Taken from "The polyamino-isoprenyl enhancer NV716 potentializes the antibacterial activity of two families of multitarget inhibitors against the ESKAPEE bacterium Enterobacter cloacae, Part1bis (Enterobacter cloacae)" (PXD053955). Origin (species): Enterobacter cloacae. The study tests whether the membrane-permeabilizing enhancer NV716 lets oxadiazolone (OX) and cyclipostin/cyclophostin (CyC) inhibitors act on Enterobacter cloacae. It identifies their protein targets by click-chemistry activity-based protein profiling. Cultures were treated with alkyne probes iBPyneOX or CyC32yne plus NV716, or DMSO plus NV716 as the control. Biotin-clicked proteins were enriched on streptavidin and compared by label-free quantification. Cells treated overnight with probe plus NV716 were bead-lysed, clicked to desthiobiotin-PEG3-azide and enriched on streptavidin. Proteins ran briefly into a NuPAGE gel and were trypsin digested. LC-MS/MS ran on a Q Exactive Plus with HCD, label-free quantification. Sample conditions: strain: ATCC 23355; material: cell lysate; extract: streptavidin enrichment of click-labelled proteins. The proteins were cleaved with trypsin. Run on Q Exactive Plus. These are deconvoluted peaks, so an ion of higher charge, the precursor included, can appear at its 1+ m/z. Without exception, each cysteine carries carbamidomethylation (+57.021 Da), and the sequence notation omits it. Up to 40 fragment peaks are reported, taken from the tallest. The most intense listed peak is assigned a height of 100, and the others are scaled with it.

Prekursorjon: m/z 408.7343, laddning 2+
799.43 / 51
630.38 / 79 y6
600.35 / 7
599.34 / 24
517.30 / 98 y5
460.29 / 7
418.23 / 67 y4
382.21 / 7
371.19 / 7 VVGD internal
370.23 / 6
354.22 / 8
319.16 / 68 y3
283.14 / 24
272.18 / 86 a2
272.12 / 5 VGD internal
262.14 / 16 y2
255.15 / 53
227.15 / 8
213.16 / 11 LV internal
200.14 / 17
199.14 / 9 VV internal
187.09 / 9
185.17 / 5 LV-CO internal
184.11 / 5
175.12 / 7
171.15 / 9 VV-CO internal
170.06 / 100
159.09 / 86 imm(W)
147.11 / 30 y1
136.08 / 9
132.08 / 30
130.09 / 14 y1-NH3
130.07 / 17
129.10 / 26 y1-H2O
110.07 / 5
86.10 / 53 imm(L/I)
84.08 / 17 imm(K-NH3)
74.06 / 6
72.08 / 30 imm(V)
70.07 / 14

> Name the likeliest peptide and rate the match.
WLVVGDK 99%

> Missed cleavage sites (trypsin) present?
Count: 0.

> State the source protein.
Glycerol dehydrogenase (WP5S18C02_47850, A0A6S5KHI5), residues 32 to 38; number of other genes with the same peptide: 7.

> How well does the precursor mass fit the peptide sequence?
The mass error is -0.1 ppm, as the calculated m/z is 408.7343.